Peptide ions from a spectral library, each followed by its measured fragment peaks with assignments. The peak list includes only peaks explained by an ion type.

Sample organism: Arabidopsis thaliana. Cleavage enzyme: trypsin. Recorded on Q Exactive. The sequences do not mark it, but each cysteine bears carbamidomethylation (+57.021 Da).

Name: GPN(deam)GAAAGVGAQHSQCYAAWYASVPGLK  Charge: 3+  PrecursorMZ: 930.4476
414.27: 100 "y4"
270.11: 22 "b3"
155.08: 16 "b2"
834.48: 13 "y8"
136.08: 13 "imm. Y"
671.41: 12 "y7"
213.09: 12 "int. PN(deam)"
129.10: 11 "y1-H2O"
1020.57: 11 "y9"
127.09: 11 "a2"
268.17: 10 "int. PGL"
469.20: 9 "b6"
398.17: 9 "b5"
147.11: 8 "y1"
341.15: 8 "int. PN(deam)GA"
600.37: 8 "y6"
327.13: 7 "b4"
159.09: 7 "imm. W"
370.17: 7 "a5"
1161.06: 7 "y22++"
451.20: 7 "b6-H2O"
522.23: 6 "b7-H2O"
1125.55: 6 "y21++"
1700.82: 6 "y15"
1091.58: 6 "y10"
1047.50: 6 "y19++"
380.16: 6 "b5-H2O"
Match probability: 98%

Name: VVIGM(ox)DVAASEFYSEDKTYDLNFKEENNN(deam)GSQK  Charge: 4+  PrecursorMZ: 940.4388
199.15: 100 "b2"
171.15: 94 "a2"
419.23: 52 "y4"
320.09: 39 "int. GM(ox)D"
1020.43: 28 "y9"
1515.17: 25 "y26++"
433.18: 24 "int. IGM(ox)D"
1010.46: 22 "y26+++"
534.26: 22 "y5"
891.39: 20 "y8"
129.10: 19 "y1-H2O"
762.35: 19 "y7"
1262.56: 18 "y21++"
1181.05: 17 "y20++"
1444.13: 17 "y24++"
1148.52: 17 "y10"
1479.65: 16 "y25++"
120.08: 15 "imm. F"
205.07: 14 "int. GM(ox)"
986.78: 14 "y25+++"
648.30: 14 "y6"
761.86: 13 "y13++"
1506.66: 13 "y26-NH3++"
1015.48: 13 "y17++"
419.16: 13 "int. GM(ox)DV"
1336.10: 12 "y22++"
362.14: 12 "int. M(ox)DV"
1522.72: 11 "y13"
263.07: 11 "int. M(ox)D"
318.15: 9 "int. IGM(ox)"
286.14: 9 "int. DVA"
136.08: 9 "imm. Y"
963.10: 9 "y24+++"
Match probability: 98%

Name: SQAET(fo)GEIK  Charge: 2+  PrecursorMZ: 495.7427
775.39: 100 "y7"
216.10: 75 "b2"
260.20: 40 "y2"
886.42: 25 "y8-NH3"
298.10: 23 "int. ET(fo)G-H2O"
147.11: 23 "y1"
704.35: 22 "y6"
557.29: 22 "y5-H2O"
129.10: 21 "y1-H2O"
199.07: 16 "b2-NH3"
443.22: 12 "y8-H2O++"
287.14: 11 "b3"
201.09: 9 "int. AE"
130.09: 9 "y1-NH3"
446.26: 9 "y4"
575.31: 8 "y5"
270.11: 8 "b3-NH3"
686.34: 7 "y6-H2O"
187.07: 4 "int. T(fo)G"
445.16: 4 "int. ET(fo)GE"
198.09: 4 "b2-H2O"
371.23: 3 "y3-H2O"
316.11: 3 "int. ET(fo)G"
Match probability: 90%